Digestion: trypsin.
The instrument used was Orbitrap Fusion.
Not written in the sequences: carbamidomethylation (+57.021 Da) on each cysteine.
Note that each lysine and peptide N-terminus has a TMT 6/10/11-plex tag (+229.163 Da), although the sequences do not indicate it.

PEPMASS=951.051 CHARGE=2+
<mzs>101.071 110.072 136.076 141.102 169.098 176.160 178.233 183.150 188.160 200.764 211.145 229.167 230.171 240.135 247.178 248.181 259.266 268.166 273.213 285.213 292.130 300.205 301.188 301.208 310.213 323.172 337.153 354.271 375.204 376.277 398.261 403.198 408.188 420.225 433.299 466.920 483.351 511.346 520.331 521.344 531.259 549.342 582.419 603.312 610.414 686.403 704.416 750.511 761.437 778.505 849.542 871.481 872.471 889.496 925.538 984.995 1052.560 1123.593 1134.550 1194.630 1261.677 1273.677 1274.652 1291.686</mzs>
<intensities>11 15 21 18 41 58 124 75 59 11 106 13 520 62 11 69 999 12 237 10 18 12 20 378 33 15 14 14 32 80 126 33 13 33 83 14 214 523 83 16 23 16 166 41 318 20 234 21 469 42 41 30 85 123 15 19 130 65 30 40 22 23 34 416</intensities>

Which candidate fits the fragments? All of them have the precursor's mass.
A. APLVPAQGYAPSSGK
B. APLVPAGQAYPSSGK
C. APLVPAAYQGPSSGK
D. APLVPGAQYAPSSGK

The peptide is APLVPAAYQGPSSGK (C).

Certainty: secure
Assignments: 376.277 -> y1 +K; 433.299 -> y2 +G; 520.331 -> y3 +S; 704.416 -> y5 +PS; 761.437 -> y6 +G; 889.496 -> y7 +Q; 1052.560 -> y8 +Y; 1123.593 -> y9 +A; 1194.630 -> y10 +A; 1291.686 -> y11 +P; 301.208 -> b1 +A; 398.261 -> b2 +P; 511.346 -> b3 +L; 610.414 -> b4 +V; 778.505 -> b6 +PA; 849.542 -> b7 +A; 686.403 -> y5-H2O; 871.481 -> y7-H2O; 872.471 -> y7-NH3; 1273.677 -> y11-H2O; 1274.652 -> y11-NH3; 273.213 -> a1; 483.351 -> a3; 582.419 -> a4; 750.511 -> a6; 141.102 -> int PA-CO; 169.098 -> int PA; 183.150 -> int PL-CO; 211.145 -> int PL; 240.135 -> int PAA; 268.166 -> int VPA; 292.130 -> int YQ; 310.213 -> int PLV; 403.198 -> int PAAY; 531.259 -> int PAAYQ; 549.342 -> int PLVPAA; 101.071 -> imm. Q; 136.076 -> imm. Y; 230.171 -> cleaved tag